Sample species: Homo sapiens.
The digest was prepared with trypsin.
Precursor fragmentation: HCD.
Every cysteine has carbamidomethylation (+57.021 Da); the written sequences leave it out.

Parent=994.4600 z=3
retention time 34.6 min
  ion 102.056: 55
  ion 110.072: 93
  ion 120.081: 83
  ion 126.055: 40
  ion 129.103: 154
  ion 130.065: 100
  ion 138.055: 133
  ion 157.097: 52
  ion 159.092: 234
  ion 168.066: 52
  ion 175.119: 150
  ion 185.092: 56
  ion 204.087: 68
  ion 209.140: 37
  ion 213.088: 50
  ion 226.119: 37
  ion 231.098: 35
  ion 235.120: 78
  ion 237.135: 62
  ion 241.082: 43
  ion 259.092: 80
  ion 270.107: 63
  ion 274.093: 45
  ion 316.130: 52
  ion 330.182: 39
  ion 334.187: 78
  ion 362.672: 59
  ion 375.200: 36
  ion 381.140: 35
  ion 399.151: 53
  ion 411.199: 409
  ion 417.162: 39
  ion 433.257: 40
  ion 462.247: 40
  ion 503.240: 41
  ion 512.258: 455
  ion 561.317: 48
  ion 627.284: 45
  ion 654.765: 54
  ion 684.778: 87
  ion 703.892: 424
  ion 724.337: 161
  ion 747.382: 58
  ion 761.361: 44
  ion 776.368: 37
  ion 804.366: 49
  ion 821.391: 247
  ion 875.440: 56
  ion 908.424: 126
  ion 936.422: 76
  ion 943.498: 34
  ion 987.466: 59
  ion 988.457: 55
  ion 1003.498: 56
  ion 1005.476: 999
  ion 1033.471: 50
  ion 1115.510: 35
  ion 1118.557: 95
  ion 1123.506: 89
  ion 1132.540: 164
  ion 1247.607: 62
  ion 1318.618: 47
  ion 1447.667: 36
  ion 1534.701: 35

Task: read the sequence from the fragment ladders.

The precursor ion (m/z 994.4600, charge 3+) has a neutral mass of 2980.358 Da.

The y series goes from the C-terminus, and its starting value is water plus a proton (19.018):
y1 175.119: +156.101 = R
y3 375.200: +200.081 = perhaps A + E (order unknown)
y4 512.258: +137.058 = H
y5 627.284: +115.026 = D
y6 724.337: +97.053 = P
y7 821.391: +97.054 = P
y8 908.424: +87.033 = S
y9 1005.476: +97.052 = P
y10 1118.557: +113.081 = L/I
y11 1247.607: +129.050 = E
y? 1534.701: +287.094 = an unassigned stretch
The last y ion falls 1446.66 short of MH+, which corresponds to an unassigned stretch

The b series goes from the N-terminus, and its starting value is a proton (1.007):
b? 334.187: +333.180 = an unassigned stretch
b? 433.257: +99.070 = V
b? 561.317: +128.060 = Q
b? 747.382: +186.065 = perhaps W, or A + D, or E + G (order unknown)
b? 875.440: +128.058 = Q
b? 1003.498: +128.058 = Q
b? 1132.540: +129.042 = E
b? 1318.618: +186.078 = W
b? 1447.667: +129.049 = E

Together the steps give <333.180>VQ<186.065>QQEWE<287.094>ELPSPPDH<200.081>R, with each open stretch written as its mass. L = Leu or Ile.

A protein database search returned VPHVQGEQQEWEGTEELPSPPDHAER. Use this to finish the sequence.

333.180 = VPH (calculated 333.180)
186.065 = GE (calculated 186.064)
287.094 = GTE (calculated 287.112)
200.081 = AE (calculated 200.080)
Its calculated mass is 2980.359 Da, and the precursor gives 2980.358.

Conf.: very strong, 99%
Identified fragments:
- y1, 175.119
- y3, 375.200
- y4, 512.258
- y5, 627.284
- y6, 724.337
- y6++, 362.672
- y7, 821.391
- y7++, 411.199
- y8, 908.424
- y9, 1005.476
- y9++, 503.240
- y10, 1118.557
- y11, 1247.607
- y14, 1534.701
- b3, 334.187
- b4, 433.257
- b5, 561.317
- b7, 747.382
- b8, 875.440
- b9, 1003.498
- b10, 1132.540
- b11, 1318.618
- b12, 1447.667
- y7-NH3, 804.366
- y9-H2O, 987.466
- b10-NH3, 1115.510
- p-H2O+++, 988.457
- int(PS-CO), 157.097
- int(PS), 185.092
- int(HV-CO), 209.140
- int(PD), 213.088
- int(TE), 231.098
- int(PH), 235.120
- int(HV), 237.135
- int(EE-H2O), 241.082
- int(EE), 259.092
- int(EW), 316.130
- int(EGTE), 417.162
- int(PHVQ), 462.247
- imm E, 102.056
- imm H, 110.072
- imm W, 159.092